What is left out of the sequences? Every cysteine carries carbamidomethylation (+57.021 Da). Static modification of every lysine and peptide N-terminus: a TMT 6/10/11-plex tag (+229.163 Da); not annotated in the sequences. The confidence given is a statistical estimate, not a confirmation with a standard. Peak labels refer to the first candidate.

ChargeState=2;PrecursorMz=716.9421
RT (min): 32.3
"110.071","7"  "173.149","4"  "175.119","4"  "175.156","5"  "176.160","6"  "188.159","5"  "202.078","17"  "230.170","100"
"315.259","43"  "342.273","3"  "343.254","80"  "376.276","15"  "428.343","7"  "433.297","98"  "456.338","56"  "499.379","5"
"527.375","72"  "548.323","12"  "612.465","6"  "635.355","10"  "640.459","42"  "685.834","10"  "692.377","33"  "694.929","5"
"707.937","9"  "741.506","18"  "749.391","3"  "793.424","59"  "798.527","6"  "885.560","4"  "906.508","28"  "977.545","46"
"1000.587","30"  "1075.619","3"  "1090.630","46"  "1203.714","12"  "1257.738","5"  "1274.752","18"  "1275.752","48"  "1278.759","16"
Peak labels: 230.170 (tag ion); 315.259 (a1); 343.254 (b1); 376.276 (y1); 428.343 (a2); 433.297 (y2); 456.338 (b2); 499.379 (a3); 527.375 (b3); 548.323 (y3); 612.465 (a4); 635.355 (y4); 640.459 (b4); 692.377 (y5); 707.937 (precursor-H2O(2+)); 741.506 (b5); 793.424 (y6); 798.527 (b6); 885.560 (b7); 906.508 (y7); 977.545 (y8); 1000.587 (b8); 1090.630 (y9)
Interpretation: IIAITGSN[Deamidated]GK
Estimated confidence: 99%
Close rivals: none
Precursor error: -0.4 ppm
Bonds covered: 9 of 9
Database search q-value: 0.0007
Observed mass: 1431.870 Da

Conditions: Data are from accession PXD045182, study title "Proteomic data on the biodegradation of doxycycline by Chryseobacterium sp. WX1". Origin (species): Chryseobacterium sp. P567. Recorded for this sample: strain: WX1; material: cells; time: 24 h; medium: doxycycline degradation medium. enzyme=trypsin. Measured on Orbitrap Exploris 480 (HCD).